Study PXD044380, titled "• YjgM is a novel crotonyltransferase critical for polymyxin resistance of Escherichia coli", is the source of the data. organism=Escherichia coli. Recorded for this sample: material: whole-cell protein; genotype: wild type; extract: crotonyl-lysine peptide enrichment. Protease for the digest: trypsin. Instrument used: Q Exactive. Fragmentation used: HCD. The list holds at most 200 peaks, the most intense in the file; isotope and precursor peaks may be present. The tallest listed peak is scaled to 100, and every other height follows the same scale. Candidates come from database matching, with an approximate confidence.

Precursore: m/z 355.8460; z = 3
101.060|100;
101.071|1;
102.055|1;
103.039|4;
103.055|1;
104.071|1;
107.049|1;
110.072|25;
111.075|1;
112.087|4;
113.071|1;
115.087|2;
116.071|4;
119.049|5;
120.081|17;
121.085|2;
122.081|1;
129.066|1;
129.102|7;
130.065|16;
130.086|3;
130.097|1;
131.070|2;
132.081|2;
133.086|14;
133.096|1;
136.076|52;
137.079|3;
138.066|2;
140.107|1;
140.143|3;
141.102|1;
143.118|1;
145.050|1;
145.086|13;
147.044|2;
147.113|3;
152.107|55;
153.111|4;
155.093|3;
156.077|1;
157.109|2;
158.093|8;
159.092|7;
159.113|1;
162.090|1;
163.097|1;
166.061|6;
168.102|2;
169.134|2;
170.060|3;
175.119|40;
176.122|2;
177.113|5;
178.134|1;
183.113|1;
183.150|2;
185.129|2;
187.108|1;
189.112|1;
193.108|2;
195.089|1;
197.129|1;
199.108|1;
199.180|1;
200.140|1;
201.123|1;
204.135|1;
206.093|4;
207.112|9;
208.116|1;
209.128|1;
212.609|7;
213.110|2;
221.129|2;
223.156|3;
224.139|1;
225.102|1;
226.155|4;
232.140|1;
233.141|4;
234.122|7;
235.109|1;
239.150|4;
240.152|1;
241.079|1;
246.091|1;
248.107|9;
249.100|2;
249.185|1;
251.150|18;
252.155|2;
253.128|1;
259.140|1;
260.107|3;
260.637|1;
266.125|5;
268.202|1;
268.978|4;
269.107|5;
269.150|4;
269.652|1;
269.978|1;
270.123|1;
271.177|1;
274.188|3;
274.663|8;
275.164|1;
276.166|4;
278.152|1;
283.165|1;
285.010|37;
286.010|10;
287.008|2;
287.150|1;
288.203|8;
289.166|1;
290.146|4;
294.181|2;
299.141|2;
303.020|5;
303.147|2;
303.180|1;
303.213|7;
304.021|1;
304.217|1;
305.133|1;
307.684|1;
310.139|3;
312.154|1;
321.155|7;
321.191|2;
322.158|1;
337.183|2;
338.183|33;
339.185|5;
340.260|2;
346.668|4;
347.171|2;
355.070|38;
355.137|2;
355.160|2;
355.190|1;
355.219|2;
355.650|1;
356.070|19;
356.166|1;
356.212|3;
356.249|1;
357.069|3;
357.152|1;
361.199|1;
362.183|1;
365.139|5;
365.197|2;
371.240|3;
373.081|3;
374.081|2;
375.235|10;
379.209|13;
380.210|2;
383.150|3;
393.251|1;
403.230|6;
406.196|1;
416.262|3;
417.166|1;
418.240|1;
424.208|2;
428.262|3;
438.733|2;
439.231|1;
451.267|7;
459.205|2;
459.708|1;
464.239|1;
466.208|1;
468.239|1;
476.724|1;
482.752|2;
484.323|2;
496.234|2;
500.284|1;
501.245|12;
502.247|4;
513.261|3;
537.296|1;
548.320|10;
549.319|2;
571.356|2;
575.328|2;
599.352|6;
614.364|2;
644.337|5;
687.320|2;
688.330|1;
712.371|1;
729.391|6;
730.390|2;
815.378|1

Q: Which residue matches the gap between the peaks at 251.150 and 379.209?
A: Difference 128.059, in line with glutamine (Q) (residue mass 128.059).

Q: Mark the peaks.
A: 175.12 y1, 338.18 y2, 501.25 y3, 687.32 y4, 815.38 y5, 476.72 y6²⁺, 251.15 b2, 379.21 b3, 157.11 y1-H2O, 158.09 y1-NH3, 321.16 y2-NH3, 233.14 b2-H2O, 361.20 b3-H2O, 362.18 b3-NH3, 223.16 a2, 101.07 imm Q, 110.07 imm H, 112.09 imm R-NH3, 136.08 imm Y, 159.09 imm W, 111.08 imm H iso1, 137.08 imm Y iso1, 176.12 y1 iso1, 252.16 b2 iso1, 322.16 y2-NH3 iso1, 339.19 y2 iso1, 380.21 b3 iso1, 502.25 y3 iso1

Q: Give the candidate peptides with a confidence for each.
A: IHQWYYR, probability 98%

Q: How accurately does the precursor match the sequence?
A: Error -2.8 ppm vs. calculated m/z 355.8470.